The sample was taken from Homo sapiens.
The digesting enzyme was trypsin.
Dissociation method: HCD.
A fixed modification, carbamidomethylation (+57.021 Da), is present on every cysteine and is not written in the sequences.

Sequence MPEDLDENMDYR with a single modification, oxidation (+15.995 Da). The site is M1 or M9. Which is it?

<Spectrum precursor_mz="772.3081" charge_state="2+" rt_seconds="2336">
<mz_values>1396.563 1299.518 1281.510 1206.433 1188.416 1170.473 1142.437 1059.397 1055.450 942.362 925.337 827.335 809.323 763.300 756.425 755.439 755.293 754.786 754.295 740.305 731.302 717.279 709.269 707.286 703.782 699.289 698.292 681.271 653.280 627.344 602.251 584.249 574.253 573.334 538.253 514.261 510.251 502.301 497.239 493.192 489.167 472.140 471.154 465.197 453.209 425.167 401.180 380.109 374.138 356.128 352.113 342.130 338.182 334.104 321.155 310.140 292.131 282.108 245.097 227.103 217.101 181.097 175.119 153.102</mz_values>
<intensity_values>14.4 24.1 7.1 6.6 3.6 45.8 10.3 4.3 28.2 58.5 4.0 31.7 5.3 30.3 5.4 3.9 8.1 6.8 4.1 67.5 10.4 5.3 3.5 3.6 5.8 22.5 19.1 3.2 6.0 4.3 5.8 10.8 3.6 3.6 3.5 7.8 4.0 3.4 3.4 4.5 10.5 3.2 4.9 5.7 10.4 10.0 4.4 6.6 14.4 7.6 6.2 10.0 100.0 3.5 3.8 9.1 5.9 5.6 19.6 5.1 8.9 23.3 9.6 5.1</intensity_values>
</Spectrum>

Placement on M1 fits y6+ at 827.335, y7+ at 942.362 and y9+ at 1170.473; placement on M9 does not. The modification sits at M1, so the peptide is M[Oxidation]PEDLDENMDYR.

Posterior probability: 99%
Peak assignments: y1+ (175.119), y2+ (338.182), y3+ (453.209), y4+ (584.249), y5+ (698.292), y6+ (827.335), y7+ (942.362), y8+ (1055.450), y9+ (1170.473), y10+ (1299.518), y11+ (1396.563), b2+ (245.097), b3+ (374.138), b4+ (489.167), b5+ (602.251), b6+ (717.279), b10+ (1206.433), y2-NH3+ (321.155), y5-NH3+ (681.271), y6-H2O+ (809.323), y7-NH3+ (925.337), y10-H2O+ (1281.510), b2-CH4SO+ (181.097), b3-CH4SO+ (310.140), b3-H2O+ (356.128), b4-CH4SO+ (425.167), b4-H2O+ (471.154), b5-CH4SO+ (538.253), b6-CH4SO+ (653.280), b10-CH4SO+ (1142.437), b10-H2O+ (1188.416), a2+ (217.101), a5+ (574.253), p-CH4SO++ (740.305), p-H2O++ (763.300), int. PE (227.103), int. PED (342.130)